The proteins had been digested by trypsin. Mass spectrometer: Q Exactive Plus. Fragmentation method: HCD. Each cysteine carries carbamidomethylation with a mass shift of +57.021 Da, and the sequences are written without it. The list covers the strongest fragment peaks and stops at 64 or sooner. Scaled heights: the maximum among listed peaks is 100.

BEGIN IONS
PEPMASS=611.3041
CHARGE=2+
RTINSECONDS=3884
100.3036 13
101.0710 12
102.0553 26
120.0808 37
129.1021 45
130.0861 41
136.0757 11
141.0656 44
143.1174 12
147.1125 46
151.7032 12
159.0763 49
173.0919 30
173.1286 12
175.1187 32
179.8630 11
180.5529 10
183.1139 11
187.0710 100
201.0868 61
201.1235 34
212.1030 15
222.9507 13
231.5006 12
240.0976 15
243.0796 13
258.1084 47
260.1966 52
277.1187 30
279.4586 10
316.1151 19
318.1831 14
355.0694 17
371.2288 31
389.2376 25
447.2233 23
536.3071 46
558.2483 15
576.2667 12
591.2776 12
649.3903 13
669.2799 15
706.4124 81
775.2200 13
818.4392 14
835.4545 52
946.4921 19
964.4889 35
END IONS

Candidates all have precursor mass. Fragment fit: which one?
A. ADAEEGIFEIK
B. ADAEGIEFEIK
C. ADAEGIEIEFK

A: ADAEEGIFEIK. Count of matched b and y ions: 10 for A, 8 for B and 6 for C.

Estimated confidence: high, 99%
Explained peaks: 147.1125: y1, 260.1966: y2, 389.2376: y3, 536.3071: y4, 649.3903: y5, 706.4124: y6, 835.4545: y7, 964.4889: y8, 187.0710: b2, 258.1084: b3, 129.1021: y1-H2O, 130.0861: y1-NH3, 371.2288: y3-H2O, 946.4921: y8-H2O, 240.0976: b3-H2O, 159.0763: a2, 173.0919: internal AE-CO, 201.0868: internal AE, 277.1187: internal FE, 316.1151: internal DAE, 318.1831: internal GIF, 447.2233: internal EGIF, 102.0553: Imm-E, 120.0808: Imm-F